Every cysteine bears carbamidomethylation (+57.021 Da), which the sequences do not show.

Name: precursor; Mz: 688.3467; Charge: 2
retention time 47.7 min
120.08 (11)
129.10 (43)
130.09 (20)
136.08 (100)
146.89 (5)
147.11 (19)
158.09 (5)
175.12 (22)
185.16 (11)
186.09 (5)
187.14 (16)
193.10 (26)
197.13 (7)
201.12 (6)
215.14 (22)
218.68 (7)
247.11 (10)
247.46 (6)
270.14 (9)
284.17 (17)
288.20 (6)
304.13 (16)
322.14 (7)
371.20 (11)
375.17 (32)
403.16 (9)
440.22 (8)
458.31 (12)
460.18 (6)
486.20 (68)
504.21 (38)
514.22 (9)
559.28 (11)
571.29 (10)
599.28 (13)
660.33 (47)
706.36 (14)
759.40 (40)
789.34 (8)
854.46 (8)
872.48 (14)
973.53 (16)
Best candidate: [Gln->pyro-Glu]-QAGYTLVTTSSHK [0.99]
Formula: C60H94N16O21 | Backbone bonds with an ion: 8 of 12 | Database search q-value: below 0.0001 | Measured neutral mass: 1374.679 Da | Residues whose order the peaks leave open: Q1-Y4, T9-S10
Fragment ions:
129.10: y1-H2O
130.09: y1-NH3
136.08: immonium Y
147.11: y1
187.14: int. TL-CO
197.13: int. TL-H2O
201.12: int. VT
215.14: int. TL
284.17: y2
304.13: int. GYT-H2O
322.14: int. GYT
371.20: y3
375.17: a4
403.16: b4
440.22: y4-H2O
486.20: b5-H2O
504.21: b5
559.28: y5
599.28: b6-H2O
660.33: y6
759.40: y7
854.46: y8-H2O
872.48: y8
973.53: y9

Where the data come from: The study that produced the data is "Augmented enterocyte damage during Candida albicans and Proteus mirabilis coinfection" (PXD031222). The study's record names Candida albicans and Proteus mirabilis HI4320. Protease: trypsin. Spectra were acquired on Q Exactive HF.